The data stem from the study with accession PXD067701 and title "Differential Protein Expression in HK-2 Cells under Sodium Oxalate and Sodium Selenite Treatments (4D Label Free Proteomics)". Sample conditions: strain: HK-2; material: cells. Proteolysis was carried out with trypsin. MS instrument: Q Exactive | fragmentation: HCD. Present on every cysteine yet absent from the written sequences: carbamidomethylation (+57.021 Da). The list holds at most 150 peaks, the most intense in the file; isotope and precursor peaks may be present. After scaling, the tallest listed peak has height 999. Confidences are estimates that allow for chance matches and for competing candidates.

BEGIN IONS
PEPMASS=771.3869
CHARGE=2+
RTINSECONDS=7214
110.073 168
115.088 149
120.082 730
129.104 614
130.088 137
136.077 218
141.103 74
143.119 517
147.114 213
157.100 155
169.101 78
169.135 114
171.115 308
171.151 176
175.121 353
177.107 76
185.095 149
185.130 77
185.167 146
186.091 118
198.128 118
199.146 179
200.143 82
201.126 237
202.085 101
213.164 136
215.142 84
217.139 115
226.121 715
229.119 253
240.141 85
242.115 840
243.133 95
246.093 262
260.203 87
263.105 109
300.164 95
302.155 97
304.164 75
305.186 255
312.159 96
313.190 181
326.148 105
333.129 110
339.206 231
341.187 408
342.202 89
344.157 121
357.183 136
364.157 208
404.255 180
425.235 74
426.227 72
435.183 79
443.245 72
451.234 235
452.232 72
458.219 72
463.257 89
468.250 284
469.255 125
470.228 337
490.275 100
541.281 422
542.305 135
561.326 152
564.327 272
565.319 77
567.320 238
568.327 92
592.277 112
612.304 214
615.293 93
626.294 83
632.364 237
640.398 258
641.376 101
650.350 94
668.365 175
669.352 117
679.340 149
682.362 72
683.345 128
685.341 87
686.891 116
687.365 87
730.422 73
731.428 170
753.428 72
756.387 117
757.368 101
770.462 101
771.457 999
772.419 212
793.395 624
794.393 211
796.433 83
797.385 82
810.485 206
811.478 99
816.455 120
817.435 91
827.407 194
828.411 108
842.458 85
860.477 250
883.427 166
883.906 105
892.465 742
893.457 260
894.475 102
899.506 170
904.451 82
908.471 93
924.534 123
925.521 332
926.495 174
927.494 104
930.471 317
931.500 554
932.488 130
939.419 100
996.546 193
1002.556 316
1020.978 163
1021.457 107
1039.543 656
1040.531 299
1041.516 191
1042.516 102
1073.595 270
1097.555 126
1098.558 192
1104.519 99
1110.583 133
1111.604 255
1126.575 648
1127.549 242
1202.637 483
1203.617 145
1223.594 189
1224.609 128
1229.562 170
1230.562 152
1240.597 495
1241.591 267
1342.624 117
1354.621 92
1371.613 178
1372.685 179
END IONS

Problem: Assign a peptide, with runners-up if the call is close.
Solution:
#1 GIMNSFVNDIFER | 0.99

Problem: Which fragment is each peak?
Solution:
175.121,y1+
304.164,y2+
451.234,y3+
564.327,y4+
679.340,y5+
793.395,y6+
892.465,y7+
1039.543,y8+
1126.575,y9+
1240.597,y10+
171.115,b2+
302.155,b3+
1223.594,y10-NH3+
612.304,y10-NH3++
1354.621,y11-NH3+
143.119,a2+
333.129,int. MNS
120.082,F immonium
794.393,y6+ M+1
1241.591,y10+ M+1

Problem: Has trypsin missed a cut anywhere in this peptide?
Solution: No, none.

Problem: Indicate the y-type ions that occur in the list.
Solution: y1, y2, y3, y4, y5, y6, y7, y8, y9 and y10.